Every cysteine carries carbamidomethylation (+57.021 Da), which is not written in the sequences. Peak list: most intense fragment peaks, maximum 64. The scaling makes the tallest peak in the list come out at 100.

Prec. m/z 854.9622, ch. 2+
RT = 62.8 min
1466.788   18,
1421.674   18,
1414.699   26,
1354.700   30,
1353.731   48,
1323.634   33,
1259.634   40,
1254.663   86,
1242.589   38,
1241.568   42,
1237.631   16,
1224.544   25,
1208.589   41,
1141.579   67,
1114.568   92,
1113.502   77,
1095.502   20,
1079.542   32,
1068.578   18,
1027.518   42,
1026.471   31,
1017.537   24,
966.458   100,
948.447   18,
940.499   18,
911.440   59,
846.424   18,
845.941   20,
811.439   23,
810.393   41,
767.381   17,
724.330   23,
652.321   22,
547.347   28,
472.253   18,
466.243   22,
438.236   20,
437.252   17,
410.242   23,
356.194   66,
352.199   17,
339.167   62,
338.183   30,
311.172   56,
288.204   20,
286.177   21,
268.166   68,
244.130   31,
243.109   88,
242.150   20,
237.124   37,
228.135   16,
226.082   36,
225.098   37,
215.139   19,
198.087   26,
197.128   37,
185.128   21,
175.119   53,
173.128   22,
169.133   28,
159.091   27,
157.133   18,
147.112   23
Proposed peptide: QNIVLNSETYSSLIK
Reliability: very high, 99%
Competing matches: none
Mods: none | Molecular formula: C75H125N19O26 | Error: +3.2 ppm | Intensity explained: 31% | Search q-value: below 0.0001 | Source protein: Leucine-rich PPR motif-containing protein, mitochondrial (LRPPRC, A0A6J2FD72) | Location: 1062-1076 | Species: Zalophus californianus | Observed mass: 1707.910 Da | Order taken from the database: Q1-N2, E8-Y10, S11-I14
Peak identities:
147.11,y1
225.10,b2-18
226.08,b2-17
243.11,b2
338.18,b3-18
339.17,b3-17
356.19,b3
437.25,b4-18
438.24,b4-17
547.35,y5
940.50,y8
1027.52,y9
1141.58,y10
1237.63,y11-17
1254.66,y11
1353.73,y12
Looks chimeric with: TIHQEDELIEIQSDTGTWYQR [z=3] - y1 175.12, b2 215.14, b3 352.20, y3 466.24, y4 652.32, b6 724.33, y6 810.39, y7 911.44, b8 966.46, y8 1026.47, b9 1079.54, y9 1113.50, b10 1208.59

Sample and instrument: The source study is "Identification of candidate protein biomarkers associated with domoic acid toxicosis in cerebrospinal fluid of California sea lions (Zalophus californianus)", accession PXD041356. The sample under study is from Zalophus californianus. Recorded for this sample: material: cerebrospinal fluid; setting: stranded animals in rehabilitation, collected post-mortem. The protease used was trypsin. MS/MS acquired on Orbitrap Fusion Lumos.